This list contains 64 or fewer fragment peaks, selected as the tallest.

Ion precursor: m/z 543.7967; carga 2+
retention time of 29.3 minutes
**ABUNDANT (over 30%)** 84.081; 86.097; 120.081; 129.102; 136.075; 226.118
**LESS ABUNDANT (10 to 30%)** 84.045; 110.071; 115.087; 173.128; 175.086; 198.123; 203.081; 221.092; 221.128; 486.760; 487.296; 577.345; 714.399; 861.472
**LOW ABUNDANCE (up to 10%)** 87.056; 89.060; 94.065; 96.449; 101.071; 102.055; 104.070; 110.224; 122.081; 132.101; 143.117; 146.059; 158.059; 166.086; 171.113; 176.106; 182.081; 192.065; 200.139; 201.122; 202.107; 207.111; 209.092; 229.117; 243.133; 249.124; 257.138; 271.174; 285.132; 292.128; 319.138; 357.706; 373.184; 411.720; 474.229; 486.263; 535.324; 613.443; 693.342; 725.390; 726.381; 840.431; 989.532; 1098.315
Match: PQFHGVRVF
Chance of being right: 99%
Mods: none
Chemical formula: C52H75N15O11
Monoisotopic mass: 1085.5770 Da
Explained intensity: 35%
Cleavages seen: 6 of 8
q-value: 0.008
Labelled peaks:
ion	m/z
immonium Q-NH3	84.045
immonium Q	101.071
immonium H	110.071
immonium F	120.081
y1	166.086
a2	198.123
b2-NH3	209.092
b2	226.118
y6++	357.706
b3	373.184
b7++	411.720
y8-NH3++	486.760
y5	577.345
y6	714.399
y7	861.472
y8	989.532

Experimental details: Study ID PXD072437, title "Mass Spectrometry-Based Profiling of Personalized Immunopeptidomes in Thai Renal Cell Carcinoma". Sample organism: Homo sapiens. Immunopeptidomes of renal cell carcinoma tumours from 13 patients were profiled to find tumour-specific HLA class I ligands and neoantigens. Patient exome sequencing gave personalised protein databases. Peptides were identified by database search and de novo sequencing, and each tumour's peptides were fractionated and run as a fraction series. The spectra come from peptides that were not subjected to protease digestion. The instrument was Q Exactive HF.